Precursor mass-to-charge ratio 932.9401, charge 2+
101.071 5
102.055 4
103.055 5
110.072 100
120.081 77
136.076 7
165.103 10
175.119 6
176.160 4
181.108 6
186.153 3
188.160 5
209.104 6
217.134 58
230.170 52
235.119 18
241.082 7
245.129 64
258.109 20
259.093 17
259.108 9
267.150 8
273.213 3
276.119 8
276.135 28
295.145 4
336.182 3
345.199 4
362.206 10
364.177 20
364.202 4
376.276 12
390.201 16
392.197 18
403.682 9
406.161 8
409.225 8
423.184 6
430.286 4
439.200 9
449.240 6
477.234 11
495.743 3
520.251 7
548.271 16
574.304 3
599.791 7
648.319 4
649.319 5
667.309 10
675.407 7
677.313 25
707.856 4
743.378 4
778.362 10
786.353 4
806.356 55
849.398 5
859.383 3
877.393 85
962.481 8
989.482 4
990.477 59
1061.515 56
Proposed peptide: (+229.16)-C(+57.02)SAEEALAHPFFQE
Assignment confidence: firm
Other contenders: n/a
Error: -0.4 ppm; Matched intensity: 84%; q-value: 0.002; Species: Mus musculus; Precursor neutral mass: 1863.866 Da; Specificity: one end was not made by the enzyme
Marked peaks:
110.072  immonium H
877.393  b6+
120.081  immonium F
245.129  internal PF
990.477  b7+
217.134  internal PF-CO
1061.515  b8+
806.356  b5+
230.170  intact tag
276.135  internal FQ
677.313  b4+
258.109  y2-H2O+
392.197  internal PFF
235.119  internal HP
259.093  y2-NH3+
548.271  b3+
390.201  b1+
477.234  b2+
667.309  y5+
362.206  a1+
778.362  a5+
267.150  internal FF-CO
406.161  y3-NH3+
276.119  y2+
962.481  a7+
599.791  b9++
423.184  y3+
209.104  internal AH
181.108  internal AH-CO
449.240  a2+
649.319  a4+
849.398  a6+
101.071  immonium Q
102.055  immonium E
786.353  y6-H2O+
648.319  b10++
295.145  internal FF
859.383  b6-H2O+

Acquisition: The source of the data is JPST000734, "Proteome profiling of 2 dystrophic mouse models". The sample derives from Mus musculus. Conditions of this sample: strain: C57BL/6 background; material: tibialis anterior muscle; health: mixed: healthy and Duchenne muscular dystrophy models; multiplexed genotypes: wild type, mdx, mdx52 (3 mice each); fraction: IEF fraction 32. Protein cleavage by trypsin. The instrument was Q Exactive, and the fragmentation method was HCD.